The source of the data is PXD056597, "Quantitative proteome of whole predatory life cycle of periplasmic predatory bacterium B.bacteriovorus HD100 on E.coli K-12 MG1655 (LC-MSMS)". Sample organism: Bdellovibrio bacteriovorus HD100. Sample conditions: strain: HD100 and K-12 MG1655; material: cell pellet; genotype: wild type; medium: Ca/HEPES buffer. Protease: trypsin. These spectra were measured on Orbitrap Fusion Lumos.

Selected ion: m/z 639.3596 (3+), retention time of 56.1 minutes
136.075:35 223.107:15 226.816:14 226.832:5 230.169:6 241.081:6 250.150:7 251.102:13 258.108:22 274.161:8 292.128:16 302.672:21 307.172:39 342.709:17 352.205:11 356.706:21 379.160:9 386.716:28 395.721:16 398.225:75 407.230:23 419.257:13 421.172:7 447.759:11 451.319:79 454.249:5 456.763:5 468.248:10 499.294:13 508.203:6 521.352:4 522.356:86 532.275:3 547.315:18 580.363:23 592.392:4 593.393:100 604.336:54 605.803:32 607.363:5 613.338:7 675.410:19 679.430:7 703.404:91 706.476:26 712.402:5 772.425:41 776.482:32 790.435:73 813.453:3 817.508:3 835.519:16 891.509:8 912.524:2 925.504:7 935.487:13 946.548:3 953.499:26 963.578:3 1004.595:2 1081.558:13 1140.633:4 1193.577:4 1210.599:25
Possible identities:
1. [TMTpro]-NQGVSYQEIAAK[TMTpro] [99%]
Molecular formula: C72[13C]14H140N18[15N]4O26 | Theoretical neutral mass: 1915.0660 Da | Precursor mass error: -4.7 ppm | Matched intensity: 63% | Cleavages seen: 11 of 11 | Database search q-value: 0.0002 | Protein: Imidazolonepropionase (hutI, Q6MJP9) | Taxon: Bdellovibrio bacteriovorus | Observed mass: 1915.057 Da | Residues whose order the peaks leave open: none
Peak assignments: 136.075 Y immonium, 223.107 int. SY-28, 251.102 int. SY, 258.108 int. QE, 292.128 int. YQ, 379.160 int. SYQ, 419.257 b1, 421.172 int. YQE, 451.319 y1, 508.203 int. SYQE, 522.356 y2, 547.315 b2, 593.393 y3, 604.336 b3, 675.410 a4, 703.404 b4, 706.476 y4, 772.425 b5-18, 790.435 b5, 817.508 y5-18, 835.519 y5, 925.504 a6, 935.487 b6-18, 946.548 y6-17, 953.499 b6, 963.578 y6, 1081.558 b7, 1193.577 b8-17, 1210.599 b8
Apparently also in the isolation window: [TMTpro]-GHNVTVIDPVEK[TMTpro] [z=3] - 499.294 b2, 580.363 y2, 613.338 b3, 679.430 y3, 712.402 b4, 776.482 y4, 813.453 b5, 891.509 y5, 912.524 b6, 1004.595 y6, 1140.633 b8